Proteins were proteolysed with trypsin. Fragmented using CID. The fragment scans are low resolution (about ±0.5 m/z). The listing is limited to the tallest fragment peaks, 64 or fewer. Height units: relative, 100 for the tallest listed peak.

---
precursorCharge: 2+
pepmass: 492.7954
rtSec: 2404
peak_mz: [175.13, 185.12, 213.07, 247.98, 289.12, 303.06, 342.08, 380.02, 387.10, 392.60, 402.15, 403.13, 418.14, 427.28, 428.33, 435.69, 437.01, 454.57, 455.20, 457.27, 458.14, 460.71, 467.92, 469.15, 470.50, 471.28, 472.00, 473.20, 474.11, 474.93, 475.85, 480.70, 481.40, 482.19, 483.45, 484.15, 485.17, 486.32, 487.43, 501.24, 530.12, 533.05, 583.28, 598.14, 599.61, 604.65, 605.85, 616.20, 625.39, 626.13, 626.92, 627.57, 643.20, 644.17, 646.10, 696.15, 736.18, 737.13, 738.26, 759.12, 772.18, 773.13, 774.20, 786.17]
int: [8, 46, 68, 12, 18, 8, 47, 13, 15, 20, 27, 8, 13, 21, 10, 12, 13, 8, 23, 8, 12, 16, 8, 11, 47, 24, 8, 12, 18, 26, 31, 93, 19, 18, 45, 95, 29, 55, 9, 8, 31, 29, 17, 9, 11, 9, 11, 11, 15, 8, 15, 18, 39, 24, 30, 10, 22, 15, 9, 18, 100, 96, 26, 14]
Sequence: IVELQLNR (speculative, 30%); alternatively IVEIQLNR (speculative, 30%); alternatively LVELQLNR (speculative, 30%)
The I/L forms fit the peaks equally well.
Precursor neutral mass: 983.576 Da
Fragment assignments for the first candidate: 175.13: y1, 289.12: y2, 402.15: y3, 530.12: y4, 643.20: y5, 772.18: y6, 213.07: b2, 342.08: b3, 455.20: b4, 583.28: b5, 626.13: y5-NH3, 185.12: a2, 484.15: precursor-H2O++, 403.13: y3 M+1